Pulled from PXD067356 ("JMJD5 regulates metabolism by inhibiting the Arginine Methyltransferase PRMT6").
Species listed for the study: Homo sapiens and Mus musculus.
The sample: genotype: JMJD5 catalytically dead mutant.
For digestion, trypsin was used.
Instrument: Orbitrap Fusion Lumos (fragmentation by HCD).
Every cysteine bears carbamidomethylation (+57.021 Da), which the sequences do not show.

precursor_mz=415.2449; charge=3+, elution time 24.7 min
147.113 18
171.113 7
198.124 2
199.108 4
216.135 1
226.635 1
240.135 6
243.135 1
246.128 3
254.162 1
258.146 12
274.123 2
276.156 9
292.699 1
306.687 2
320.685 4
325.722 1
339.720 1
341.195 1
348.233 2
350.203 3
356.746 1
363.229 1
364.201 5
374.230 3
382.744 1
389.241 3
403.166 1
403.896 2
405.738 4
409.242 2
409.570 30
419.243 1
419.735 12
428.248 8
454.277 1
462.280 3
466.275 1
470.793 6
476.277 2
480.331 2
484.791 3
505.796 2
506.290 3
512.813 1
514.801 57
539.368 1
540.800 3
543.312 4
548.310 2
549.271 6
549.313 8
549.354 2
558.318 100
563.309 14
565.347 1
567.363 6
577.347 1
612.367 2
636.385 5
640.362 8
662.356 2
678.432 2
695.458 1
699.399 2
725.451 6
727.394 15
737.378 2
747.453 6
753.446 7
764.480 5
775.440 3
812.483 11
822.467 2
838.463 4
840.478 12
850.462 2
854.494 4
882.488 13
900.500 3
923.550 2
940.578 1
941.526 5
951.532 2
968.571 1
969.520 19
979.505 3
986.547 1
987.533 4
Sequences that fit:
1. KSPRLLCIEK, probability 99%
Formula: C54H98N16O15S
Theoretical neutral mass: 1242.7118 Da
Error: +0.8 ppm
Matched intensity: 63%
Cleavages seen: 9 of 9
Protein match: E3 ubiquitin-protein ligase ZFP91 (ZFP91, Q96JP5)
Taxon: Homo sapiens
Observed mass: 1242.713 Da
Order taken from the database: none
Peak identities: 558.318 is y9++; 514.801 is y8++; 409.570 is precursor-NH3+++; 147.113 is y1+; 258.146 is y2-H2O+; 419.735 is b7-NH3++; 276.156 is y2+; 640.362 is int(PRLLC); 428.248 is b7++; 549.313 is b9++; 753.446 is int(PRLLCI); 549.271 is y4+; 199.108 is b2-NH3+; 543.312 is int(RLLC); 838.463 is b7-NH3+; 389.241 is y3+; 506.290 is y8-NH3++; 246.128 is int(LC-CO); 484.791 is b8++; 775.440 is y6+; 540.800 is b9-NH3++; 480.331 is int(PRLL); 476.277 is b8-NH3++; 505.796 is y8-H2O++; 274.123 is int(LC); 662.356 is y5+; 348.233 is b6++; 198.124 is b2-H2O+; 678.432 is b6-NH3+; 409.242 is precursor-H2O+++; 216.135 is b2+; 254.162 is int(PR); 339.720 is b6-NH3++; 403.166 is int(CIE); 940.578 is a8+; 695.458 is b6+; 968.571 is b8+; 341.195 is int(SPR); 419.243 is b7-H2O++; 454.277 is int(SPRL); 466.275 is y7++; 565.347 is b5-NH3+; 226.635 is b4-NH3++; 243.135 is int(IE)